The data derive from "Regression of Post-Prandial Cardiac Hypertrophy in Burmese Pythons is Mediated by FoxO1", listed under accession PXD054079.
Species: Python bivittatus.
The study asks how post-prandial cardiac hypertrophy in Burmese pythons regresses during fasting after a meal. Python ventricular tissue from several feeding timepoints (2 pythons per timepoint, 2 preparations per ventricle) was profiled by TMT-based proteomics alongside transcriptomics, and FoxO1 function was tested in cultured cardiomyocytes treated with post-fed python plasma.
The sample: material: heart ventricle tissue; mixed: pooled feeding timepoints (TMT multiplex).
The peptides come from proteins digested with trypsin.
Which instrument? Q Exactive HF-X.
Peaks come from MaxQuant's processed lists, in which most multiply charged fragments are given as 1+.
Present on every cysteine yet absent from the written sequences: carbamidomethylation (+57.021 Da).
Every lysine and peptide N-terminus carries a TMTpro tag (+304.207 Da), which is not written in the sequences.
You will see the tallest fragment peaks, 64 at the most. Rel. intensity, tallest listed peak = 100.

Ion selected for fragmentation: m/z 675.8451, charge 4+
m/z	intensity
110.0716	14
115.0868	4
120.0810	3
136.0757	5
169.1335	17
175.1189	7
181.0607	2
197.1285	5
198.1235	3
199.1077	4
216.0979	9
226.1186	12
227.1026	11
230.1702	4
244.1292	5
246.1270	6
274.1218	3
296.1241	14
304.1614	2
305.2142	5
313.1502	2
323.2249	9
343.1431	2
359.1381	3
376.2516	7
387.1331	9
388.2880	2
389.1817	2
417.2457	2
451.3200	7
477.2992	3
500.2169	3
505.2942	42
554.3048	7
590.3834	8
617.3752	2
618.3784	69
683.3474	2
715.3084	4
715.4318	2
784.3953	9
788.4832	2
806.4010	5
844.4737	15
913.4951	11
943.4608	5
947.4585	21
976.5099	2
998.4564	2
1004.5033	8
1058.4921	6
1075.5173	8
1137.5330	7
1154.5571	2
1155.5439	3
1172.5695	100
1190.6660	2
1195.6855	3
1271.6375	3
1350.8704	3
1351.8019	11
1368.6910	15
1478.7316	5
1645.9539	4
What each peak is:
ion	m/z
y_1	175.1189
y_2	304.1614
y_3	417.2457
y_4	554.3048
y_5	683.3474
y_6	784.3953
y_7	947.4585
y_8	1075.5173
y_9	1172.5695
y_10	1271.6375
y_11	1368.6910
b_1	376.2516
b_2	505.2942
b_3	618.3784
b_4	715.4318
b_5	844.4737
b_6	1004.5033
y_8-NH3	1058.4921
y_9-H2O	1154.5571
y_9-NH3	1155.5439
y_12-H2O	1478.7316
a_2	477.2992
a_3	590.3834
a_6	976.5099
internal PV-CO	169.1335
internal PV	197.1285
internal QP-CO	198.1235
internal PE-CO	199.1077
internal SQ	216.0979
internal QP	226.1186
internal PE	227.1026
internal CI-CO	246.1270
internal CI	274.1218
internal SQP	313.1502
internal PEC	387.1331
internal PQY	389.1817
internal IPEC	500.2169
internal PECISQ	715.3084
Imm-H	110.0716
Imm-Y	136.0757
cleaved tag	305.2142
Suggested sequence: AEIPECISQPVPQYTEHLER
Assignment confidence: 99%
PTMs: only the fixed ones
Precursor error: -1.4 ppm
Matched intensity: 81%
Cleavages seen: 17 of 19
Source protein: Reticulon (RTN4, A0A9F3VZH3)
Protein positions: 509-528
Taxon: Python bivittatus
Observed mass: 2699.351 Da
Residues whose order the peaks leave open: I7-Q9